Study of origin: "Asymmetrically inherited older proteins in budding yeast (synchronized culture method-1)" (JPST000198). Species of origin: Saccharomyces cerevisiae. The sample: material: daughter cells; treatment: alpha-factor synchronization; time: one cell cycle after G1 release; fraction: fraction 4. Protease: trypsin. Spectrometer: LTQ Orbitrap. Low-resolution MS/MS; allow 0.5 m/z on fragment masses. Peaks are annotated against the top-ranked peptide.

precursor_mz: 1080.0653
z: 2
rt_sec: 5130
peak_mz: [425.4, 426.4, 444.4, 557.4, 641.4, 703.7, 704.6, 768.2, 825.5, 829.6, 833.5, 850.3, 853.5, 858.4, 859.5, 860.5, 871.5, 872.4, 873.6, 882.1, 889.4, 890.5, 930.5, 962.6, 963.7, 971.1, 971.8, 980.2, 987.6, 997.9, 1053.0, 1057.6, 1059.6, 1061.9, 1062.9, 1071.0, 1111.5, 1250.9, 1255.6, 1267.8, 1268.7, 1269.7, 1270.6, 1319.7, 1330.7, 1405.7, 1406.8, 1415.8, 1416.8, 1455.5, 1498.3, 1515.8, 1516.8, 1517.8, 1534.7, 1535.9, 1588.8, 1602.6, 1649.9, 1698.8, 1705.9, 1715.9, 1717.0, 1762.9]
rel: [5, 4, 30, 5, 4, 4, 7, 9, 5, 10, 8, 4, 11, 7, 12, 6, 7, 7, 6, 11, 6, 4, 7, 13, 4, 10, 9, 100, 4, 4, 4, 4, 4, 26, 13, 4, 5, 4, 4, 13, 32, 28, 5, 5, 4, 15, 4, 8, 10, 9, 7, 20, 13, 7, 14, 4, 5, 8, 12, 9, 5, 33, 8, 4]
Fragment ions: y4 at 444.4, y5 at 557.4, y6 at 704.6, y7 at 833.5, y8 at 962.6, y12 at 1405.7, y12++ at 703.7, y13 at 1534.7, y13++ at 768.2, y14 at 1649.9, y14++ at 825.5, y15 at 1762.9, y15++ at 882.1, y17++ at 980.2, b13 at 1455.5, b14 at 1602.6, b15 at 1715.9, y17-H2O++ at 971.1, b15-NH3 at 1698.8, precursor-H2O++ at 1071.0, y8 13C at 963.7, y12 13C at 1406.8, b15 13C at 1717.0
Candidate: SLPVIDESNNKEEFLPSLK
Posterior probability: 99%
Other candidates: none close
Mods: none
Molecular formula: C96H155N23O33
Precursor mass error: +0.1 ppm
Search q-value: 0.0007
Neutral mass: 2158.116 Da
Residues the ladder does not order: S1-L2, P3-V4, S8-K11, P16-K19